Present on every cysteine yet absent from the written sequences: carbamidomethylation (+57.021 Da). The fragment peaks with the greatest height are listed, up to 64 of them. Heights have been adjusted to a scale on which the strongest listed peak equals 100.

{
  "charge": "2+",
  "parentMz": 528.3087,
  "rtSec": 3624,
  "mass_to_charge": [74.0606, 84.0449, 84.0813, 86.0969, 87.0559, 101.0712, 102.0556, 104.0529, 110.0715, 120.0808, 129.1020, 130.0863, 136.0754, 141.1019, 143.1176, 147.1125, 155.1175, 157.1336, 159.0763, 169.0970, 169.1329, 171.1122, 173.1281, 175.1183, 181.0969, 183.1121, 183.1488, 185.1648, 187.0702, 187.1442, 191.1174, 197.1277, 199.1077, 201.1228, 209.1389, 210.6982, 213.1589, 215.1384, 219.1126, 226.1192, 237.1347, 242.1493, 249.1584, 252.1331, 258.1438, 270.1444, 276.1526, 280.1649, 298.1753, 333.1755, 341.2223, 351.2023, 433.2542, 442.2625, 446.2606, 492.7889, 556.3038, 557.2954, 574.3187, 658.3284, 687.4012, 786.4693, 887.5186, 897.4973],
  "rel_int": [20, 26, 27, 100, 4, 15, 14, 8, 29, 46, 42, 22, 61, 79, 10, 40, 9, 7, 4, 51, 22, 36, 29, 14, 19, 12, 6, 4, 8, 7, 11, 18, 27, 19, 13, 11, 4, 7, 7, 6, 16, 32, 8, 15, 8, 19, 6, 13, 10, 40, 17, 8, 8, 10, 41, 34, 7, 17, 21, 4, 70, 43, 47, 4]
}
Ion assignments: [(147.1125, "y1"), (276.1526, "y2"), (333.1755, "y3"), (446.2606, "y4"), (574.3187, "y5"), (687.4012, "y6"), (786.4693, "y7"), (887.5186, "y8"), (492.7889, "y9 2+"), (169.0970, "b2"), (270.1444, "b3"), (129.1020, "y1-H2O"), (130.0863, "y1-NH3"), (258.1438, "y2-H2O"), (556.3038, "y5-H2O"), (557.2954, "y5-NH3"), (252.1331, "b3-H2O"), (351.2023, "b4-H2O"), (141.1019, "a2"), (242.1493, "a3"), (143.1176, "int(IG-CO)"), (159.0763, "int(GE-CO)"), (171.1122, "int(IG)"), (173.1281, "int(TV-CO)"), (181.0969, "int(PT-H2O)"), (183.1121, "int(TV-H2O)"), (185.1648, "int(VL-CO)"), (187.0702, "int(GE)"), (199.1077, "int(PT)"), (201.1228, "int(TV)"), (213.1589, "int(VL)"), (280.1649, "int(PTV-H2O)"), (298.1753, "int(PTV)"), (341.2223, "int(VLQ)"), (442.2625, "int(TVLQ)"), (74.0606, "immonium T"), (84.0449, "immonium E-H2O"), (84.0813, "immonium K-NH3"), (86.0969, "immonium L/I"), (101.0712, "immonium Q"), (102.0556, "immonium E")]
First choice: APTVLQIGEK
Match confidence: firm, 99%
Calculated mass: 1054.6023 Da
Share of listed intensity explained: 77%
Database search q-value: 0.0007
Order not shown by the fragments: none

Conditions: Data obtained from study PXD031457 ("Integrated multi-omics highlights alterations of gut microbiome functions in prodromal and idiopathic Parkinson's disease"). Experimental condition: organism: human gut metagenome; material: feces. The digestion used trypsin. The peptides were measured on Q Exactive HF.